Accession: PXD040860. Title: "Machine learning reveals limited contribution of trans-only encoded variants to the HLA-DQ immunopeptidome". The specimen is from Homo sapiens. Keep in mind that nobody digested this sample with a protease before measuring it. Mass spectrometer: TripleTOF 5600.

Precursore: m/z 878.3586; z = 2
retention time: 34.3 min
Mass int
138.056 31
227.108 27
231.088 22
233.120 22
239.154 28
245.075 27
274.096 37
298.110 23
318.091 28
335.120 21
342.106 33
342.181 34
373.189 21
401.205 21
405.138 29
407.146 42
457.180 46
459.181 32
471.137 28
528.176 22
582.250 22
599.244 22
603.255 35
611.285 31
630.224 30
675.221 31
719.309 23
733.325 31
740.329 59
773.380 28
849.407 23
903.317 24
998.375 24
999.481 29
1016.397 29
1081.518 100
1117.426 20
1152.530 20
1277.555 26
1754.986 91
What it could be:
- EDDEDAPMITGFSDDV: secure, 99%
PTMs: none
Formula: C72H106N16O33S
Precursor mass error: +11.2 ppm
Intensity explained: 35%
Bond coverage: 8 of 15
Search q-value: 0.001
Protein's organism: Homo sapiens
Neutral mass: 1754.703 Da
Annotated peaks:
- y2, 233.120
- y5, 582.250
- y7, 740.329
- y10, 1081.518
- y11, 1152.530
- b2, 245.075
- b6, 675.221
- b8, 903.317
- b9, 1016.397
- b10, 1117.426
- b3-H2O, 342.106
- b4-H2O, 471.137
- b9-H2O, 998.375